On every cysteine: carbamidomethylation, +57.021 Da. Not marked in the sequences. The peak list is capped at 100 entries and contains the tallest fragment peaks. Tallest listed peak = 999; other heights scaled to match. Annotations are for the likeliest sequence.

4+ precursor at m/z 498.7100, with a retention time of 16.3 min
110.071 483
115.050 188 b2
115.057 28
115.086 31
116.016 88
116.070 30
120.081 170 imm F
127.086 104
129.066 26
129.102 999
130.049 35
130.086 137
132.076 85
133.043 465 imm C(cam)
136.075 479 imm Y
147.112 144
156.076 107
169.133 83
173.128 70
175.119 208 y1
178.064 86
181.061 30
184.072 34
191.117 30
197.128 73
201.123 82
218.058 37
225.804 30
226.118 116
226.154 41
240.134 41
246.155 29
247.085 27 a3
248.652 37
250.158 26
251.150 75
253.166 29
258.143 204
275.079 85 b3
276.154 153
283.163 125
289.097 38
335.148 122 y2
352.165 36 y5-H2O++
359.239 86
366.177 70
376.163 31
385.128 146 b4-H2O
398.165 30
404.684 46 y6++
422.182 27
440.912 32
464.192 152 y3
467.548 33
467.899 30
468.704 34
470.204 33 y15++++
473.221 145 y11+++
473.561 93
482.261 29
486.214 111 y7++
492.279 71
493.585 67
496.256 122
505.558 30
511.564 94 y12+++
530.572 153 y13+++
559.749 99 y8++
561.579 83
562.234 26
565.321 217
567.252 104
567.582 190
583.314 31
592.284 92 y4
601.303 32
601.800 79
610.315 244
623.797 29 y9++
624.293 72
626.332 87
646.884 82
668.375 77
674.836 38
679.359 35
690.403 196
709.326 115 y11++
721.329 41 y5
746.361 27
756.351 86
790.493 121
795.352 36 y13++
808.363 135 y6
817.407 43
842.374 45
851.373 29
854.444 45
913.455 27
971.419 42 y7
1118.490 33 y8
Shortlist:
1. GGCQGN(deam)GNKFYSEKECR	85%
Mods: deamidation on N6
Precursor mass error: -7.7 ppm
Protein match: Protein AMBP (AMBP, P02760)
Observed mass: 1990.811 Da
Order not fixed by the main ion series: G7-N8

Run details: The sample analysed here came from Homo sapiens. Recorded for this sample: material: urine; clinical group: healthy; extract: protein fraction (ultrafiltration retentate, digested); fraction: fraction 7-9; method: LC-MS/MS, Q Exactive. Note that fragmentation was by HCD.